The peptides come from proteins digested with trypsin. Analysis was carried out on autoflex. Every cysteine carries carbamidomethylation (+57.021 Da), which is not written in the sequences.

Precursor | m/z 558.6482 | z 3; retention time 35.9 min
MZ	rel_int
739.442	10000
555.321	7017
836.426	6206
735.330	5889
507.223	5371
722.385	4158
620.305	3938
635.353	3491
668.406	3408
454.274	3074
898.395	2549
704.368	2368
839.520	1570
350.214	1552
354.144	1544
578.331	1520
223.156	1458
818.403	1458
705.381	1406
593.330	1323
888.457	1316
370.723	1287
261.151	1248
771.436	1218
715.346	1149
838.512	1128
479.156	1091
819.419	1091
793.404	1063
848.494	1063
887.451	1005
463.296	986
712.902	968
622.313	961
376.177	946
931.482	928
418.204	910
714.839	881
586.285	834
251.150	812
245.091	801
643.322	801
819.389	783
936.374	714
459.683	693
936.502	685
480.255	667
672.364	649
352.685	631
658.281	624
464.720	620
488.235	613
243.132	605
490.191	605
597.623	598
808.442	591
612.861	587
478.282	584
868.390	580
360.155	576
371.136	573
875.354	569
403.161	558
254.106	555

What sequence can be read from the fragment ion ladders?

The 3+ precursor ion, m/z 558.6482, has neutral mass 1672.923 Da.

y series from the C-terminal end, starting value H2O + H+ (19.018):
y? 454.274: +435.256 = an open gap
y? 555.321: +101.047 = T
y? 668.406: +113.085 = L/I
y? 739.442: +71.036 = A
y? 838.512: +99.070 = V
MH+ - last y ion: 835.42 = an open gap

b ions in order from the N-terminus, measured from a proton (1.007):
b2 251.150: +250.143 = possibly H + L/I
b3 350.214: +99.064 = V
b4 463.296: +113.082 = L/I
b5 578.331: +115.035 = D
b6 635.353: +57.022 = G
b7 722.385: +87.032 = S
b8 836.426: +114.041 = N

These steps get as far as [250.143 Da]VLDGSNVALT[435.256 Da], leaving the gaps open. L is written for L/I.

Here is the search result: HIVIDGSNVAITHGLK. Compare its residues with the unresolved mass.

- HI: calculated 250.143, observed 250.143
- HGLK: calculated 435.259, observed 435.256
Peptide mass: 1672.926 Da (calculated).

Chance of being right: 99%
Peak identities: y7 = 739.442, y5 = 555.321, b8 = 836.426, b7 = 722.385, b6 = 635.353, y6 = 668.406, y4 = 454.274, b7-H2O = 704.368, b3 = 350.214, b5 = 578.331, a2 = 223.156, b8-H2O = 818.403, y8 = 838.512, b4 = 463.296, b2 = 251.150, b8-NH3 = 819.389, b7-H2O 2+ = 352.685